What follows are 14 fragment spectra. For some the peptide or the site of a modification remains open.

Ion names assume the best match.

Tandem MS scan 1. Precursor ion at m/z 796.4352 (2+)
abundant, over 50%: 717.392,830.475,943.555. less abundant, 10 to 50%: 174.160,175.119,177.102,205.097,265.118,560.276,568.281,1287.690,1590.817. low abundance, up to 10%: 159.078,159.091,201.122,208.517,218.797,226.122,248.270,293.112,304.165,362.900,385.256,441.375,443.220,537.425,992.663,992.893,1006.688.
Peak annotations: 175.119 -> y1 +R; 304.165 -> y2 +E; 717.392 -> y6; 830.475 -> y7 +I; 1287.690 -> b12; 443.220 -> b4-NH3
Putative peptide: IM[Oxidation]KASVDIVRTGER at M+1 - 30%

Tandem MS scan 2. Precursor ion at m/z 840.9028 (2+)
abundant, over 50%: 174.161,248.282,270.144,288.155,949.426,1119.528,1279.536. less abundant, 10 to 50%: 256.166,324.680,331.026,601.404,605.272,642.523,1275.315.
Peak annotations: 605.272 -> y6; 949.426 -> y9 +C[Carbamidomethyl]LA; 1119.528 -> y11 +GI; 288.155 -> b3 +SSI; 270.144 -> b3-H2O
Putative peptide: SSIIC[Carbamidomethyl]GIC[Carbamidomethyl]LAC[Carbamidomethyl]GGSPK at M+1 - 90%

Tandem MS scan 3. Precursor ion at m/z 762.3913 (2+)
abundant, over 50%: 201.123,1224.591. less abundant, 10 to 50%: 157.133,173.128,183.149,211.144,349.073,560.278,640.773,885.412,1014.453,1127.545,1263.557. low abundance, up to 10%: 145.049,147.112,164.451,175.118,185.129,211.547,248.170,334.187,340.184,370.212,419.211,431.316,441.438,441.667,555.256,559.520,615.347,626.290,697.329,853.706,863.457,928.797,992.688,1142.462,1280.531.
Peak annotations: 147.112 -> y1 +K; 555.256 -> y4 +YNM; 626.290 -> y5 +A; 697.329 -> y6 +A; 885.412 -> y8 +ST; 1014.453 -> y9 +E; 1127.545 -> y10 +L; 1224.591 -> y11 +P; 201.123 -> b2 +TV; 173.128 -> a2; 183.149 -> int PL-CO; 211.144 -> int PL; 340.184 -> int PLE
Putative peptide: TVVPLESTAAYNMK - 99%

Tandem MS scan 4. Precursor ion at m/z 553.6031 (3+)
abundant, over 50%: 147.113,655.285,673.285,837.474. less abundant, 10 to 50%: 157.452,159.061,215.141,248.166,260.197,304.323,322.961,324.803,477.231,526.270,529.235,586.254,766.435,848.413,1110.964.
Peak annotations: 147.113 -> y1 +K; 260.197 -> y2 +I; 766.435 -> y6; 837.474 -> y7 +A; 529.235 -> b5; 586.254 -> b6 +G; 673.285 -> b7 +S; 655.285 -> b7-H2O
Putative peptide: DRAADGSM[Oxidation]ATEYLIK at M+2 - 99%

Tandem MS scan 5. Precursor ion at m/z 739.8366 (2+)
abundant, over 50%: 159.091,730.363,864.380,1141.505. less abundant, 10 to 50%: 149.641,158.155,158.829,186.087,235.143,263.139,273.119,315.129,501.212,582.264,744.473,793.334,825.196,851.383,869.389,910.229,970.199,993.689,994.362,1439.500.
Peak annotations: 793.334 -> y6; 864.380 -> y7 +A; 582.264 -> y9^2+ +WL; 186.087 -> b2 +AN; 315.129 -> b3 +E; 501.212 -> b4 +W; 159.091 -> imm. W
Putative peptide: ANEWLASYHC[Carbamidomethyl]AR at M+1 - 90%

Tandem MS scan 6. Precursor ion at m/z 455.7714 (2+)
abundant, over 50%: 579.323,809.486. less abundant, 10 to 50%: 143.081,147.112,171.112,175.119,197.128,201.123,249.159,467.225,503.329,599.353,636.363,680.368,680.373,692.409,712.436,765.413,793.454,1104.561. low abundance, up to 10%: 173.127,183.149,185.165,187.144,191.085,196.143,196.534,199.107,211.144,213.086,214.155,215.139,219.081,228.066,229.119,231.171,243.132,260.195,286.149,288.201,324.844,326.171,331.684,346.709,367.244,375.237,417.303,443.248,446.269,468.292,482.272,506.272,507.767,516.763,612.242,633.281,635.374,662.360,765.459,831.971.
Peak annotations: 231.171 -> y2 +LV; 443.248 -> y4 +PD; 599.353 -> y5 +R; 712.436 -> y6 +I; 809.486 -> y7 +P; 199.107 -> b2 +TP; 468.292 -> b4 +IR; 680.373 -> b6 +PD; 793.454 -> b7 +L; 662.360 -> b6-H2O; 331.684 -> b6-H2O^2+; 171.112 -> a2; 765.459 -> a7; 326.171 -> int PDL; 367.244 -> int PIR; 482.272 -> int IRPD; 579.323 -> int PIRPD; 692.409 -> int PIRPDL
Putative peptide: TPIRPDLV - 99%

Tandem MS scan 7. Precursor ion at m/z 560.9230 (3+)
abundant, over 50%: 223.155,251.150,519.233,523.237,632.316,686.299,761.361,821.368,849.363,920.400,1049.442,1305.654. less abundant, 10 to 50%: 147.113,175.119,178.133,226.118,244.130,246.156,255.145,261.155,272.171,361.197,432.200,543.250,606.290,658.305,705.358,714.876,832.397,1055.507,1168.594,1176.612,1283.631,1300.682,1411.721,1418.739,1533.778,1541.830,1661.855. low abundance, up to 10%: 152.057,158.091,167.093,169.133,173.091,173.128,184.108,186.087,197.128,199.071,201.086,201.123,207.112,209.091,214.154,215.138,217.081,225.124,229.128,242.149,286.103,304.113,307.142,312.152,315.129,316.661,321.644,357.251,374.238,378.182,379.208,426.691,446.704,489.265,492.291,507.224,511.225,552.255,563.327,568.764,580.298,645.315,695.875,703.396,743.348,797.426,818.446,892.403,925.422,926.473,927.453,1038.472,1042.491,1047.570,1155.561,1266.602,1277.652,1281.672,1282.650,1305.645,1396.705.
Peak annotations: 175.119 -> y1 +R; 272.171 -> y2 +P; 432.200 -> y3 +C[Carbamidomethyl]; 519.233 -> y4 +S; 632.316 -> y5 +I; 316.661 -> y5^2+; 761.361 -> y6 +E; 832.397 -> y7 +A; 523.237 -> b4; 686.299 -> b5 +Y; 849.363 -> b6 +Y; 920.400 -> b7 +A; 1049.442 -> b8 +E; 158.091 -> y1-NH3; 255.145 -> y2-NH3; 743.348 -> y6-H2O; 167.093 -> a1; 658.305 -> a5; 821.368 -> a6; 892.403 -> a7; 173.091 -> int AE-CO; 173.128 -> int IS-CO; 201.086 -> int AE; 201.123 -> int IS
Putative peptide: H[Carbamidomethyl]RGDYYAEISC[Carbamidomethyl]PR - 60%; or [Carbamidomethyl]-HRGDYYAEISC[Carbamidomethyl]PR - 10%
Too few site-determining ions to place the modification firmly.

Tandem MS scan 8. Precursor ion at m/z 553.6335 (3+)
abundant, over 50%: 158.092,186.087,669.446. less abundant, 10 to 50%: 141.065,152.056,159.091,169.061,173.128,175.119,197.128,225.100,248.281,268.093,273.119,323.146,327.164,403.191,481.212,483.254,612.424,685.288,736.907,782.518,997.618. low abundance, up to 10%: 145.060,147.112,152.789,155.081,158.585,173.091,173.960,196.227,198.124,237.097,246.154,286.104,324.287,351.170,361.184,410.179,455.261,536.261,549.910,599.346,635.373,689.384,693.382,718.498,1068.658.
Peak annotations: 147.112 -> y1 +K; 612.424 -> y5; 669.446 -> y6 +G; 782.518 -> y7 +L; 997.618 -> y9 +SQ; 1068.658 -> y10 +A; 599.346 -> y11^2+ +E; 693.382 -> y13^2+ +ST; 736.907 -> y14^2+ +S; 186.087 -> b2 +NA; 273.119 -> b3 +S; 169.061 -> b2-NH3; 158.092 -> a2; 155.081 -> int GP
Putative peptide: NASSTEASQLGPLVRK at M+1 - 99%

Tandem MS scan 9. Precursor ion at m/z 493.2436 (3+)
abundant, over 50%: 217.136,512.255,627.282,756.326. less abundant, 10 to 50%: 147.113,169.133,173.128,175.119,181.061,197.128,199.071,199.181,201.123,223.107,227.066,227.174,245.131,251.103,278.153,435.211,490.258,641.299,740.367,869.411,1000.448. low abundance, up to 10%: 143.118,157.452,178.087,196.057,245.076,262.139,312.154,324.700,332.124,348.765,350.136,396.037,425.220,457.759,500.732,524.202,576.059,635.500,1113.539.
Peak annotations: 175.119 -> y1 +R; 512.255 -> y4 +AHE; 641.299 -> y5 +E; 756.326 -> y6 +D; 869.411 -> y7 +I; 435.211 -> y7^2+; 1000.448 -> y8 +M; 500.732 -> y8^2+; 1113.539 -> y9 +I; 251.103 -> b2 +YS; 312.154 -> y5-H2O^2+; 223.107 -> a2
Putative peptide: YSIIMIDEAHER at M+1 - 50%; or YSLIMLDEAHER at M+1 - 50%
The I/L forms fit the peaks equally well.

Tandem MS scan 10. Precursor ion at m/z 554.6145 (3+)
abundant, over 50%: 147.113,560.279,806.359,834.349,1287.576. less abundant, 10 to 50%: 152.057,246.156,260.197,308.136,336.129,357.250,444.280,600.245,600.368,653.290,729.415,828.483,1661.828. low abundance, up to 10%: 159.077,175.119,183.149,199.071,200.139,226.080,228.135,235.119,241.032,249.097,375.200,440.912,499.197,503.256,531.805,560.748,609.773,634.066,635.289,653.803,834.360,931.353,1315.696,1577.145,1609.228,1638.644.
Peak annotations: 147.113 -> y1 +K; 260.197 -> y2 +L; 357.250 -> y3 +P; 444.280 -> y4 +S; 600.368 -> y6 +GV; 729.415 -> y7 +E; 828.483 -> y8 +V; 531.805 -> y10^2+ +PH; 199.071 -> b2 +TN[Ammonia-loss]; 336.129 -> b3 +H; 499.197 -> b4 +Y; 600.245 -> b5 +T; 834.349 -> b7 +PH; 609.773 -> b11^2+; 653.290 -> b12^2+ +S; 1287.576 -> b12-H2O; 308.136 -> a3; 806.359 -> a7; 1661.828 -> parent; 235.119 -> int PH
Putative peptide: TN[Ammonia-loss]HYTPHVEGVSPLK - 70%

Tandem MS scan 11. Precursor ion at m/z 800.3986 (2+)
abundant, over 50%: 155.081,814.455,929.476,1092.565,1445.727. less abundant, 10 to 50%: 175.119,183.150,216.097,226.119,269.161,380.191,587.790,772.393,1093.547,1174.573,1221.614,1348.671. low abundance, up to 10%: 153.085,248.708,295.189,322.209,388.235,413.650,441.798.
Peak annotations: 175.119 -> y1 +R; 388.235 -> y4 +GGV; 814.455 -> y8; 929.476 -> y9 +N[Deamidated]; 1348.671 -> y12 +QQY; 1445.727 -> y13 +P; 155.081 -> b2 +GP; 380.191 -> b4 +PQ; 226.119 -> int PQ
Putative peptide: GPPQQYN[Deamidated]QVAQGGVR - 98%

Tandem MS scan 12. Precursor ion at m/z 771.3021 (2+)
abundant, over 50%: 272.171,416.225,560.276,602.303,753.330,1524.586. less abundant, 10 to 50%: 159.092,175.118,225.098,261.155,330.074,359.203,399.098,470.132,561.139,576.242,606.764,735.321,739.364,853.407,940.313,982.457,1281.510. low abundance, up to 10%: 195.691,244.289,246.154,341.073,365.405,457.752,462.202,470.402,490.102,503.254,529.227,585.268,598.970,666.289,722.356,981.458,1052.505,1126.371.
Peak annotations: 175.118 -> y1 +R; 272.171 -> y2 +P; 359.203 -> y3 +S; 416.225 -> y4 +G; 602.303 -> y5 +W; 739.364 -> y6 +H; 853.407 -> y7 +N; 981.458 -> y8 +Q; 1052.505 -> y9 +A; 606.764 -> y10^2+ +C[Carbamidomethyl]; 330.074 -> b3 +C[Pyro-carbamidomethyl]GE; 490.102 -> b4 +C[Carbamidomethyl]; 561.139 -> b5 +A; 940.313 -> b8 +QNH; 1126.371 -> b9 +W; 585.268 -> y5-NH3; 159.092 -> imm. W
Putative peptide: C[Pyro-carbamidomethyl]GEC[Carbamidomethyl]AQNHWGSPR - 70%

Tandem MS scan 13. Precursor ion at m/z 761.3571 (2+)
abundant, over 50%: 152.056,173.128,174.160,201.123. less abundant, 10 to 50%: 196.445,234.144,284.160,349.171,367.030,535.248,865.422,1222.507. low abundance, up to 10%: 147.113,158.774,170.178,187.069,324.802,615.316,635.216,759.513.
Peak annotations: 147.113 -> y1 +K; 234.144 -> y2 +S; 349.171 -> y3 +N[Deamidated]; 535.248 -> y4 +W; 1222.507 -> y10; 201.123 -> b2 +SI; 173.128 -> a2
Putative peptide: SIVDQDETVWN[Deamidated]SK - 99%

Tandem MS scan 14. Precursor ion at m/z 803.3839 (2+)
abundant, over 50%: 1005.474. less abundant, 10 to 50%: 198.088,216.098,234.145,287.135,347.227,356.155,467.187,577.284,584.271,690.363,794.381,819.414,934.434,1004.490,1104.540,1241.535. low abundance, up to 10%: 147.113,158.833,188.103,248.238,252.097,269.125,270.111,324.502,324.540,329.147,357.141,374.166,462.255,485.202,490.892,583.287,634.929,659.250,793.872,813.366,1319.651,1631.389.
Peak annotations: 147.113 -> y1 +K; 234.145 -> y2 +S; 347.227 -> y3 +I; 462.255 -> y4 +D; 577.284 -> y5 +D; 690.363 -> y6 +I; 819.414 -> y7 +E; 934.434 -> y8 +N[Deamidated]; 1005.474 -> y9 +A; 1104.540 -> y10 +V; 216.098 -> b2 +QS; 287.135 -> b3 +A; 374.166 -> b4 +S; 198.088 -> b2-H2O; 269.125 -> b3-H2O; 270.111 -> b3-NH3; 356.155 -> b4-H2O; 357.141 -> b4-NH3; 485.202 -> b5-NH3; 583.287 -> b6-H2O; 584.271 -> b6-NH3; 1241.535 -> b12-H2O; 188.103 -> a2; 794.381 -> parent-H2O^2+
Putative peptide: QSASQVAN[Deamidated]EIDDISK - 99%

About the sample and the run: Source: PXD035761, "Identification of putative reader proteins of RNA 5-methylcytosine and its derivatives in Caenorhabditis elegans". The origin of the sample is Caenorhabditis elegans. The peptides come from proteins digested with trypsin. The instrument was Q Exactive. The peak lists were processed by MaxQuant, which moves fragments of known charge to their 1+ m/z.